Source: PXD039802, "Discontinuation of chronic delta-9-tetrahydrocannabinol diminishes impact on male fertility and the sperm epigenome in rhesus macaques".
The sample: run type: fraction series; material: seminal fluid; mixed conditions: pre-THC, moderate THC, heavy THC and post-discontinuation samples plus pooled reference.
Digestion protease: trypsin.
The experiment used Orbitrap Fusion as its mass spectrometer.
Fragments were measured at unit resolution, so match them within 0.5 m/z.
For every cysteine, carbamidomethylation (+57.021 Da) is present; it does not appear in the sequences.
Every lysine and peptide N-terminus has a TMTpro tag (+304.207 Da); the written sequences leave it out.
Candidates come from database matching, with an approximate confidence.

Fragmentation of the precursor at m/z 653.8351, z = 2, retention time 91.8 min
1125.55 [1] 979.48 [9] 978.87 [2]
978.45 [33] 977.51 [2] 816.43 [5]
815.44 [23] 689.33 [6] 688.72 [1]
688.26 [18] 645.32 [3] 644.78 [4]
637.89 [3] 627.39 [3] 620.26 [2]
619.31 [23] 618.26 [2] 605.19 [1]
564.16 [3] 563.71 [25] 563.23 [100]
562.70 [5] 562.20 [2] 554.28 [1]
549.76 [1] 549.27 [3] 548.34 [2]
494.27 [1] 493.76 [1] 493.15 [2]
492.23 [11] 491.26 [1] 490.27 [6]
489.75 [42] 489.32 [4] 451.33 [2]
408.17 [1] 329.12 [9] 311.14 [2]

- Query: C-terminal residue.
  Tyrosine, written Y.

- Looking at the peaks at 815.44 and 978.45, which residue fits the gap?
  It works out to 163.01, which fits tyrosine (Y) (residue mass 163.06).

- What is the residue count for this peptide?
  9 residues long.

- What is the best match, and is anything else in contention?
  DAGAPVYFY - 99%

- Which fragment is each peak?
  978.45 b7
815.44 b6
619.31 b4
688.26 y5
492.23 y3
329.12 y2
644.78 p-H2O++
620.26 b4 M+1
311.14 y2-H2O
493.15 y3 M+1
1125.55 b8

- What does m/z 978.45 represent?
  The peak at m/z 978.45 is the ion b7, which here means the first 7 residues (DAGAPVY), charge 1+.

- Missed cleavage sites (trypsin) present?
  None.

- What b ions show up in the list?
  b4, b6, b7 and b8.

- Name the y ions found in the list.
  y2, y3 and y5.